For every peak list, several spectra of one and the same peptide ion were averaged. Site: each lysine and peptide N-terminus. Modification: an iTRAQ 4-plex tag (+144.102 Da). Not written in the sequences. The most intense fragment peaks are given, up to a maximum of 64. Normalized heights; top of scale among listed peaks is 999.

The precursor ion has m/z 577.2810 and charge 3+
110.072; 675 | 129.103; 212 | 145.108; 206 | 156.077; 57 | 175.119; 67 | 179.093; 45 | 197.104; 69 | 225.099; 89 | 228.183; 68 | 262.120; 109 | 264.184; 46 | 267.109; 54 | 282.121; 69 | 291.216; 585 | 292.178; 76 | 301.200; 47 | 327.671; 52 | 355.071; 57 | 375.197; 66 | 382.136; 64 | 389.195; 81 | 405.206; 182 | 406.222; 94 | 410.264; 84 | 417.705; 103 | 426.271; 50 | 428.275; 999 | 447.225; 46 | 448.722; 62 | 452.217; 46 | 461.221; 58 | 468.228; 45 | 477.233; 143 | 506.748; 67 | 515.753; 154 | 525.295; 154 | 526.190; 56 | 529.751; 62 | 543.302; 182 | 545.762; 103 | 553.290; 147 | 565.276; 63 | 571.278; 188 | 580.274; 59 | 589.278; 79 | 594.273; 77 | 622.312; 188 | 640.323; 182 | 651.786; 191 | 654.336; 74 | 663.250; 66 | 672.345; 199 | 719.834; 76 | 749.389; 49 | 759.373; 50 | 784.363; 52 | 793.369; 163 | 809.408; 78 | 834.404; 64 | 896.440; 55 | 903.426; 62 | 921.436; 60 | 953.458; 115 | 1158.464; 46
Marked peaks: 291.216 [y1+]; 428.275 [y2+]; 543.302 [y3+]; 672.345 [y4+]; 809.408 [y5+]; 405.206 [y5++]; 896.440 [y6+]; 448.722 [y6++]; 953.458 [y7+]; 477.233 [y7++]; 545.762 [y8++]; 589.278 [y9++]; 719.834 [y11++]; 292.178 [b1+]; 406.222 [b2+]; 553.290 [b3+]; 640.323 [b4+]; 389.195 [b5++]; 834.404 [b6+]; 417.705 [b6++]; 921.436 [b7+]; 461.221 [b7++]; 529.751 [b8++]; 594.273 [b9++]; 651.786 [b10++]; 410.264 [y2-H2O+]; 654.336 [y4-H2O+]; 327.671 [y4-H2O++]; 468.228 [y7-H2O++]; 580.274 [y9-H2O++]; 622.312 [b4-H2O+]; 759.373 [b5-H2O+]; 903.426 [b7-H2O+]; 452.217 [b7-H2O++]; 264.184 [a1+]; 525.295 [a3+]; 571.278 [precursor-H2O+++]; 197.104 [internal SH-CO]; 225.099 [internal SH]; 262.120 [internal NF]; 267.109 [internal HE]; 282.121 [internal SHG]; 382.136 [internal HED]; 110.072 [H immonium]; 145.108 [cleaved tag]
Candidates:
#1 FNFSHGSHEDHK (very high)
Modifications: only the fixed ones
Molecular formula: C71[13C]6H108N22[15N]2O22
Theoretical neutral mass: 1728.8212 Da
Share of listed intensity explained: 82%
Order not shown by the fragments: none

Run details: Sampled organism(s): Plasmodium falciparum. For these spectra the fragmentation method was HCD.